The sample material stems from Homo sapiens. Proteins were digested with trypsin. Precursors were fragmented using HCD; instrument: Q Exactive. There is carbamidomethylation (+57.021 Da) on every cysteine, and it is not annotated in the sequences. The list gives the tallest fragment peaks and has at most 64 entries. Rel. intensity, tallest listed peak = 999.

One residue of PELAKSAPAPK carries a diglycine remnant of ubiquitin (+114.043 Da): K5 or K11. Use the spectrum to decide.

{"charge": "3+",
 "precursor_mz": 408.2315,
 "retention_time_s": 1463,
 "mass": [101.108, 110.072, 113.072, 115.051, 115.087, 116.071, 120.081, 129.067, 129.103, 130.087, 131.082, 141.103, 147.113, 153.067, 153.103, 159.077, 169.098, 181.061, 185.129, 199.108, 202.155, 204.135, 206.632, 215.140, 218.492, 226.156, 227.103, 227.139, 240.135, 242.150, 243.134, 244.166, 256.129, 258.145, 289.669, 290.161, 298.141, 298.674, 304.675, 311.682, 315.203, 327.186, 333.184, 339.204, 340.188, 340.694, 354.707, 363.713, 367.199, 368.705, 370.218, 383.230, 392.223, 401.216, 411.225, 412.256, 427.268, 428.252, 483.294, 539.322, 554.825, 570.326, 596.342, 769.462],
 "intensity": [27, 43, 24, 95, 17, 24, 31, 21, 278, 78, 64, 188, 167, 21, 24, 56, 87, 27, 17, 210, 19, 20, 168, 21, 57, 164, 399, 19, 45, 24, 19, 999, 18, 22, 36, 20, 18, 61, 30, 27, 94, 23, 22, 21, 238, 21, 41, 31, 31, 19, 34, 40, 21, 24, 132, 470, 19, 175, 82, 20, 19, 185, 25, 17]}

site: K5 | peptide: PELAK[GG]SAPAPK. The signal assigned to y2 at 244.166, y4 at 412.256 and y6 at 570.326 is compatible with K5 and not with K11.

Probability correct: 99%
Ions assigned: 244.166: y2 | 412.256: y4 | 227.103: b2 | 129.103: y1-H2O | 340.188: b3 | 199.108: a2 | 141.103: internal AP-CO | 570.326: y6 | 206.632: y4++ | 147.113: y1 | 226.156: y2-H2O | 411.225: b4 | 315.203: y3 | 169.098: internal AP | 483.294: y5 | 130.087: y1-NH3 | 131.082: internal SA-CO | 159.077: internal SA | 240.135: internal APA | 383.230: a4 | 101.108: K immonium | 401.216: internal AK[GG]S | 242.150: y5++ | 327.186: b5++ | 215.140: internal EL-CO | 227.139: y2-NH3 | 243.134: internal EL | 427.268: internal LAK[GG] | 256.129: internal SAP | 185.129: internal LA